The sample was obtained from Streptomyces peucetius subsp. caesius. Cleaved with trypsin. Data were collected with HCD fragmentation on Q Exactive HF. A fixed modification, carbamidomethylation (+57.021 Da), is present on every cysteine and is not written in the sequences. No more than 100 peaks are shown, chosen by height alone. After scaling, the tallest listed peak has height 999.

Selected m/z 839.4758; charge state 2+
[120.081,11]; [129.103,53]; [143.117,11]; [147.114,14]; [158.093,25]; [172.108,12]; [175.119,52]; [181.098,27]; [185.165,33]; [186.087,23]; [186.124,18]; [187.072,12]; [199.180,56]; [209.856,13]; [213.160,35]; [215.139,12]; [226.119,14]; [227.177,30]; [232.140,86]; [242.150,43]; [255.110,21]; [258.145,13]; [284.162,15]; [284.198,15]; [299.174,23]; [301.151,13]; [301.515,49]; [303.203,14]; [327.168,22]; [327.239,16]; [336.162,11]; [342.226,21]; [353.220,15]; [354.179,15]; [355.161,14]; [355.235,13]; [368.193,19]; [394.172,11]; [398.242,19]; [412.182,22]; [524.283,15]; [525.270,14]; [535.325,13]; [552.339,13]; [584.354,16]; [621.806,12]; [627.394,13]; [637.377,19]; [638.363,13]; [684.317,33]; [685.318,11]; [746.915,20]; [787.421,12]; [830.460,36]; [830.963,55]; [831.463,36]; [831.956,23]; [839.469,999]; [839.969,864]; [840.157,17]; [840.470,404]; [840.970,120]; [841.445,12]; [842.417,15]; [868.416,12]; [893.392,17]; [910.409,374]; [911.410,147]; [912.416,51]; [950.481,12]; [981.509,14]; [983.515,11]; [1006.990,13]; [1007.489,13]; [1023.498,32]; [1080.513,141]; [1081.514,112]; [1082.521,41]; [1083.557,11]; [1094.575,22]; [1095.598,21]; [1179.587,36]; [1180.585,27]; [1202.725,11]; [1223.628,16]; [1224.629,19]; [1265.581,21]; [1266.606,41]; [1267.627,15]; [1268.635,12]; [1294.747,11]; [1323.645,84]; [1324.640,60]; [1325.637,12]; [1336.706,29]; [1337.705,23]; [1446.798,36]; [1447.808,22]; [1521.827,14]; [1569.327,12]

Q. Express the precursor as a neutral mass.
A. 1676.937 Da, from (m/z − 1.00728) × 2.

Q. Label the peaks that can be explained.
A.
839.469 → precursor++
839.969 → precursor++ isotope
840.470 → precursor++ 2nd isotope
840.970 → precursor++ 3rd isotope
232.140 → y_2
830.963 → precursor-NH3++
175.119 → y_1
1446.798 → b_13
831.463 → precursor-NH3++ isotope
830.460 → precursor-H2O++
1336.706 → y_12
158.093 → y_1-NH3
1337.705 → y_12 isotope
1447.808 → b_13 isotope
1094.575 → y_10
342.226 → b_3
746.915 → y_13++
1224.629 → y_11 isotope
186.124 → b_2
584.354 → b_5
1223.628 → y_11
981.509 → y_9
868.416 → y_8
120.081 → imm(F)

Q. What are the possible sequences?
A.
1. GKRLEILSSFVSEGR (prob. 90%)
Another precursor seems to contribute: ILQGSVGIPETGGMYR (2+, m/z 839.44): b_2 227.177, b_3 355.235, y_6 684.317, y_8 910.409, y_9 1023.498, y_10 1080.513, b_11 1095.598, y_11 1179.587, y_13 1323.645